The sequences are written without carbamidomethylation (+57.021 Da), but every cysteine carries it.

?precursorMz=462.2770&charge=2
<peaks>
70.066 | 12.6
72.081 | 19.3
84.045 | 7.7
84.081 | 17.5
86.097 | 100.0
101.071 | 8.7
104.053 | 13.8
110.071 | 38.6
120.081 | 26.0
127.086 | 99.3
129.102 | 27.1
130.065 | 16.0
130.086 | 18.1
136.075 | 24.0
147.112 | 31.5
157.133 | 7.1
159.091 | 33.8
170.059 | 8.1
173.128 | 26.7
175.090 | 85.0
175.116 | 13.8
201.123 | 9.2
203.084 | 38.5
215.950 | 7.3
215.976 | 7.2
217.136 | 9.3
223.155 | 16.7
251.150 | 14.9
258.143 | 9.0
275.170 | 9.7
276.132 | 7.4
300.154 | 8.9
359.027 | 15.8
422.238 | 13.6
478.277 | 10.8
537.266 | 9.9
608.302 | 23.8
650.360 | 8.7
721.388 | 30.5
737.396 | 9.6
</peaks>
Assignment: HIVQWIK 0.90
Theoretical neutral mass: 922.5389 Da; Error: +0.6 ppm; Intensity explained: 38%; Bonds covered: 3 of 6; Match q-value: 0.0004; Stretches of unproven order: H1-I2, V3-Q4, W5-I6
Fragment assignments:
mz,ion
147.112,y1
251.150,b2
478.277,b4
129.102,y1-H2O
130.086,y1-NH3
223.155,a2
72.081,immonium V
84.045,immonium Q-NH3
84.081,immonium K-NH3
86.097,immonium L/I
101.071,immonium Q
110.071,immonium H
159.091,immonium W

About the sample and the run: enzyme=trypsin. The spectra come from Q Exactive HF-X, and fragmentation was by HCD.